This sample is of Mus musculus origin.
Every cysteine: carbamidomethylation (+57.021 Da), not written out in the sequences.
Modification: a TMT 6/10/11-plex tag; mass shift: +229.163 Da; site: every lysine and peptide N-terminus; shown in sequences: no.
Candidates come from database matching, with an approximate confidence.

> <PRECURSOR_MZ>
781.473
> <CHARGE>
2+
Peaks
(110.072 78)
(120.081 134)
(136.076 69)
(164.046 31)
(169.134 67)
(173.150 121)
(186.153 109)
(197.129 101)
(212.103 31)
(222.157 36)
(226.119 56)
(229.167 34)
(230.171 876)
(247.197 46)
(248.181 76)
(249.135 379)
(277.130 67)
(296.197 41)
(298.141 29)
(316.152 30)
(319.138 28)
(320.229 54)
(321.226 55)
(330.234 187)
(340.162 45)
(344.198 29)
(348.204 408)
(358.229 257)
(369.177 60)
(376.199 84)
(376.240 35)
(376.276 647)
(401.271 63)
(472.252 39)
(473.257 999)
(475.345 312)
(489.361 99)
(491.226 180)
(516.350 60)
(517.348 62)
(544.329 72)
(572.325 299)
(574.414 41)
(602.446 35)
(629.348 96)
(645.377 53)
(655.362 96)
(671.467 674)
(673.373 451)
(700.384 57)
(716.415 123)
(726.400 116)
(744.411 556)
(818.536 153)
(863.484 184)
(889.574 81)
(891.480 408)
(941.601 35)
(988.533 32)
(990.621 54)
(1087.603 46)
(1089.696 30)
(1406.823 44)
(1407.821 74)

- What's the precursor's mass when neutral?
  1560.931 Da. Working: subtract the proton mass 1.00728 from the m/z, then multiply by 2.

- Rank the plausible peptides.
  - QN[Deamidated]VTAFPVVK: 98%

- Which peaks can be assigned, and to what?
  120.081 immonium F
169.134 internal PV-CO
197.129 internal PV
230.171 whole tag
296.197 internal PVV
298.141 internal N[Deamidated]VT-H2O
316.152 internal N[Deamidated]VT
330.234 a1
344.198 internal FPV
358.229 b1
376.276 y1
473.257 b2
475.345 y2
544.329 a3
572.325 b3
574.414 y3
645.377 a4
655.362 b4-H2O
671.467 y4
673.373 b4
716.415 a5
726.400 b5-H2O
744.411 b5
818.536 y5
863.484 a6
889.574 y6
891.480 b6
988.533 b7
990.621 y7
1087.603 b8
1089.696 y8